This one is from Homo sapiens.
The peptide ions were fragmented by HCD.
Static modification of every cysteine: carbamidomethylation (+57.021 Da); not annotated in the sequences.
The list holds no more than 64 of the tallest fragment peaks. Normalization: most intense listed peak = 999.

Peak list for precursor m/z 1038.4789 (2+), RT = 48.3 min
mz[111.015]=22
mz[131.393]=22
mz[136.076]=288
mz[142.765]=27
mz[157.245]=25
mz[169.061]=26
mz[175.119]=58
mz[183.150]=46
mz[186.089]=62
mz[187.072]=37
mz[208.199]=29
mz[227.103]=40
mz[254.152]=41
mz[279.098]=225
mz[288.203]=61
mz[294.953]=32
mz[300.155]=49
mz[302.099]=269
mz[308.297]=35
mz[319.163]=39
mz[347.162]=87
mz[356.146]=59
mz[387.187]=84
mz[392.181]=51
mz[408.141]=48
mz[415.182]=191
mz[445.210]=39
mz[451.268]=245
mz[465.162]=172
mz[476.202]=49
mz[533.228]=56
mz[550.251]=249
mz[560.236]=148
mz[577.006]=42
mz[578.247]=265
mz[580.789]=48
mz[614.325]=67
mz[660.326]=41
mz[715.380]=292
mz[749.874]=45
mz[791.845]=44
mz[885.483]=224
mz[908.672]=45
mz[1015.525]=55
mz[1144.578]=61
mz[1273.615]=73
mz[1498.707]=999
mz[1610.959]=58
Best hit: YDEGLPEEEEGITYYIR (prob. 99%)
Chemical formula: C93H134N20O34; Precursor mass error: +2.9 ppm; Precursor neutral mass: 2074.943 Da; Order taken from the database: Y1-D2, P6-E10, G11-I12
Fragment annotation: 175.119 y1 +R, 288.203 y2 +I, 451.268 y3 +Y, 614.325 y4 +Y, 715.380 y5 +T, 885.483 y7 +GI, 1498.707 y12, 279.098 b2 +YD, 408.141 b3 +E, 465.162 b4 +G, 578.247 b5 +L, 560.236 b5-H2O, 550.251 a5, 169.061 EG-H2O internal, 187.072 EG internal, 227.103 PE internal, 300.155 EGL internal, 302.099 DEG internal, 356.146 PEE internal, 415.182 DEGL internal, 136.076 Imm-Y